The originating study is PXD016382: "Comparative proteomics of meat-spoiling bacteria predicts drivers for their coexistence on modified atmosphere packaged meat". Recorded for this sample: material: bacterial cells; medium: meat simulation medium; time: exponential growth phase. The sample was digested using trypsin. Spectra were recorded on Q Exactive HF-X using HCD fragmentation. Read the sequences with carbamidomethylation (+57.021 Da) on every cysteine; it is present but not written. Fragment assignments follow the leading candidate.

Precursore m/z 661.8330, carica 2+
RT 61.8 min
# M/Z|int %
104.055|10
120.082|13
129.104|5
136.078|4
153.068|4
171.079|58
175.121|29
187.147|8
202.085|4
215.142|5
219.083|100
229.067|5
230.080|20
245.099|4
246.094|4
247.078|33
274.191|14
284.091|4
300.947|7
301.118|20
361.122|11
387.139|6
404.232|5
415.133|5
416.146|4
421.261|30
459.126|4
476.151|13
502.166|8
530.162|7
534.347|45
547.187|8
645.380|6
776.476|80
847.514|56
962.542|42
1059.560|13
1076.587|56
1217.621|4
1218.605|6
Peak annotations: 104.055 [Imm-M], 120.082 [Imm-F], 175.121 [y1], 202.085 [internal ND-CO], 219.083 [a2], 229.067 [b2-H2O], 230.080 [internal ND], 246.094 [internal MN], 247.078 [b2], 274.191 [y2], 301.118 [internal NDA], 361.122 [b3], 404.232 [y3-NH3], 421.261 [y3], 459.126 [b4-NH3], 476.151 [b4], 530.162 [b5-NH3], 534.347 [y4], 547.187 [b5], 645.380 [y5-H2O], 776.476 [y6], 847.514 [y7], 962.542 [y8], 1059.560 [y9-NH3], 1076.587 [y9]
Peptide matches:
* DMNDALELFVR (confidence 99%)
Modifications: none
Formula: C57H91N15O19S
Precursor mass error: +13.5 ppm
Explained intensity: 82%
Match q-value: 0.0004
From protein: Glutamyl-tRNA reductase (hemA, A0AAW9JNL3)
Protein's organism: Carnobacterium maltaromaticum